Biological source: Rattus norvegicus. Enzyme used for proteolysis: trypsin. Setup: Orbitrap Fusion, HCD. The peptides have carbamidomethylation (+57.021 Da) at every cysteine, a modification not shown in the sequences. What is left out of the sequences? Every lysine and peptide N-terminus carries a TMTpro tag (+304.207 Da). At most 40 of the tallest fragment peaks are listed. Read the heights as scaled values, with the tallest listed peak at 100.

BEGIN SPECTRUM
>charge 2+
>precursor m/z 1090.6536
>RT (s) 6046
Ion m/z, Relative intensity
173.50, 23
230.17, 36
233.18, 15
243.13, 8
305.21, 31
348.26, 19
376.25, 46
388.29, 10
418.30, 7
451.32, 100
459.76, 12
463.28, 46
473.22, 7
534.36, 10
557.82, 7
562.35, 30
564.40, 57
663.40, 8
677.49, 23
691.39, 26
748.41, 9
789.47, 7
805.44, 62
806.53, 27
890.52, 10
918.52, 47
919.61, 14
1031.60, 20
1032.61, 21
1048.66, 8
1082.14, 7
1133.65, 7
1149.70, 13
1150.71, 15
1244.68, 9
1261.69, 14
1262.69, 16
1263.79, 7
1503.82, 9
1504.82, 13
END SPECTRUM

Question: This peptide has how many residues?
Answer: The peptide is 14 residues long.

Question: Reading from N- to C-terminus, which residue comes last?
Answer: Lysine, written K.

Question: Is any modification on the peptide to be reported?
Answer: The answer is no.

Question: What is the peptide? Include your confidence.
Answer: ASVENLLTEIEILK, secure

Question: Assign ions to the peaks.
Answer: int EI = 243.13 | tag ion = 305.21 | a1 = 348.26 | b1 = 376.25 | y1 = 451.32 | b2 = 463.28 | int TEIE = 473.22 | a3 = 534.36 | b3 = 562.35 | y2 = 564.40 | a4 = 663.40 | y3 = 677.49 | b4 = 691.39 | b5 = 805.44 | y4 = 806.53 | a6 = 890.52 | b6 = 918.52 | y5 = 919.61 | b7 = 1031.60 | b7+i = 1032.61 | y6 = 1048.66 | precursor-17(2+) = 1082.14 | y7 = 1149.70 | y7+i = 1150.71 | b9 = 1261.69 | b9+i = 1262.69 | b11 = 1503.82 | b11+i = 1504.82

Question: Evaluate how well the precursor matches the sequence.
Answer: Compared with the calculated m/z (1090.6553), the error amounts to -1.6 ppm.

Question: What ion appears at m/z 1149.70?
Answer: m/z 1149.70 is due to y7, that is, the last 7 residues (TEIEILK), charge 1+.